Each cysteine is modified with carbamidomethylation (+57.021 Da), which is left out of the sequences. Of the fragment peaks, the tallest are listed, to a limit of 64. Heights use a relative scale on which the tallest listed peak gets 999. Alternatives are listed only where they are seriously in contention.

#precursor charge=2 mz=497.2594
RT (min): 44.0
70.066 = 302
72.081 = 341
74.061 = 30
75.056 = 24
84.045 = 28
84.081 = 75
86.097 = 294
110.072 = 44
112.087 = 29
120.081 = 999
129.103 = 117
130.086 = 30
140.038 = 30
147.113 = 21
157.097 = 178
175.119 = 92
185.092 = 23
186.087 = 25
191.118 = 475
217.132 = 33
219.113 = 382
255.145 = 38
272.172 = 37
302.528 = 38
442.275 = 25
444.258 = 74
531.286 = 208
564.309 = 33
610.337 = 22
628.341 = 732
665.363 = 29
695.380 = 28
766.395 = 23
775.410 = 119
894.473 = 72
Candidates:
#1 AFFPSTAPR (secure)
Chemical formula: C47H68N12O12; Monoisotopic mass: 992.5080 Da; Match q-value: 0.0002; Observed mass: 992.504 Da; Residues whose order the peaks leave open: A1-F2, T6-A7
Peak annotations: 70.066: P immonium, 74.061: T immonium, 112.087: R-17 immonium, 120.081: F immonium, 157.097: PS-28 internal, 175.119: y1, 185.092: PS internal, 191.118: a2, 219.113: b2, 255.145: y2-17, 272.172: y2, 444.258: y4, 531.286: y5, 610.337: y6-18, 628.341: y6, 775.410: y7

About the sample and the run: This one is from Microbacterium sp. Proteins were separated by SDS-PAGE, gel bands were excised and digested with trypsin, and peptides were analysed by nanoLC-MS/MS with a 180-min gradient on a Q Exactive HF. Conditions of this sample: strain: HG3. Protease: trypsin. Analysis was carried out on Q Exactive HF.